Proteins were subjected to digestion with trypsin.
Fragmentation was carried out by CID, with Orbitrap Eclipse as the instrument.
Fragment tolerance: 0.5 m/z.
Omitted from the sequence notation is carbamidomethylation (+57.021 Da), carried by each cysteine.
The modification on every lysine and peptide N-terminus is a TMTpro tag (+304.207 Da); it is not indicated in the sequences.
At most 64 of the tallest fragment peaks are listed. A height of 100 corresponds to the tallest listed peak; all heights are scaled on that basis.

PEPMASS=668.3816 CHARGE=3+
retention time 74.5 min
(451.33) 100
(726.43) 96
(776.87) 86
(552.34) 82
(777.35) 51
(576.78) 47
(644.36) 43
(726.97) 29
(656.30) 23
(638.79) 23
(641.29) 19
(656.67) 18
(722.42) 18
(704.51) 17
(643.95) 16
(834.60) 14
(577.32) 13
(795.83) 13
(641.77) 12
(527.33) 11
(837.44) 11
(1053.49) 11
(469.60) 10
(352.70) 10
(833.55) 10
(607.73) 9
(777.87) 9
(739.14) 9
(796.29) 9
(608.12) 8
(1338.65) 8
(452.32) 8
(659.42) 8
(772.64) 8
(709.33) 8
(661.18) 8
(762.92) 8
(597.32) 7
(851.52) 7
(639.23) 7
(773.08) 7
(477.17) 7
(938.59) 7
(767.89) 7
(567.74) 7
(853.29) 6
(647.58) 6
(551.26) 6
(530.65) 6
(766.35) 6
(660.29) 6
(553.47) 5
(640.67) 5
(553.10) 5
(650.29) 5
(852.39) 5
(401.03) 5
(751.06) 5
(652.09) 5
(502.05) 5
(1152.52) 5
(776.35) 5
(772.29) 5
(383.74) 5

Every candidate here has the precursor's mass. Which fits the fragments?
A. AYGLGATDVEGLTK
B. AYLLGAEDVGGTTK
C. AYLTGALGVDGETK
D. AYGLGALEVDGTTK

A.

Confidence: 99%
Assigned peaks:
ion	m/z
y1	451.33
y2	552.34
y4	722.42
y5	851.52
y11^2+	704.51
b4	709.33
b5	766.35
b6	837.44
b7	938.59
b7^2+	469.60
b8	1053.49
b8^2+	527.33
b9	1152.52
b9^2+	576.78
b10^2+	641.29
b11	1338.65
b12^2+	726.43
b13^2+	776.87
y5-18	833.55
y10-18^2+	638.79
b9-18^2+	567.74
b13-18^2+	767.89
y1 iso1	452.32
y5 iso1	852.39